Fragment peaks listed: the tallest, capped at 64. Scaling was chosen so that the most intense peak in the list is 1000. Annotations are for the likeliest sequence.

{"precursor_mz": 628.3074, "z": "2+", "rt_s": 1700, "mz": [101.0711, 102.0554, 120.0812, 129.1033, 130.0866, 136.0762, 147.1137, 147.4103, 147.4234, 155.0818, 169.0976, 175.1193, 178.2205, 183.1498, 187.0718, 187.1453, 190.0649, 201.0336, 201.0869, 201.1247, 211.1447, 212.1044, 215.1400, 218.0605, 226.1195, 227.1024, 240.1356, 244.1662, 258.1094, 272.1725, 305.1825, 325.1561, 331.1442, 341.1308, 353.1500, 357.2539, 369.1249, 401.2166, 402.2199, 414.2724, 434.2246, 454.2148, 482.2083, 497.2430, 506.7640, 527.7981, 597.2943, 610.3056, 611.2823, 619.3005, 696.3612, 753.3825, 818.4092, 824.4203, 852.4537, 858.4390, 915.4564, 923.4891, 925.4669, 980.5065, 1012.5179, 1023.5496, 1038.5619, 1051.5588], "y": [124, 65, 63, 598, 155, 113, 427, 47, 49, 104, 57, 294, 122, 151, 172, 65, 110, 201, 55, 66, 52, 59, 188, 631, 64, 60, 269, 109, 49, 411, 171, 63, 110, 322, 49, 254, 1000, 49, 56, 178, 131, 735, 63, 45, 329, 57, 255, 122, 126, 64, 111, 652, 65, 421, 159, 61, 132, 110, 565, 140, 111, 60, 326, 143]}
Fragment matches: 102.0554 immonium E, 129.1033 y1-18, 130.0866 y1-17, 136.0762 immonium Y, 147.1137 y1, 187.1453 internal LT-28, 190.0649 a2, 201.1247 y2-17, 215.1400 internal LT, 218.0605 b2, 305.1825 y3, 331.1442 b3, 434.2246 y4, 597.2943 y5, 619.3005 parent-18^2+, 696.3612 y6, 753.3825 y7, 824.4203 y8, 925.4669 y9, 1038.5619 y10
Best match: GC(cam)LTAGVYESAK
Probability correct: 0.99
Mods: carbamidomethylation on C2; Molecular formula: C53H86N14O19S; Backbone bonds with an ion: 9 of 11; Neutral mass: 1254.600 Da

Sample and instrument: Sample details: run type: standard; material: synthetic tryptic peptide pool. Tandem mass spectra were obtained on Orbitrap Fusion ETD by means of HCD fragmentation. Source: synthetic peptides.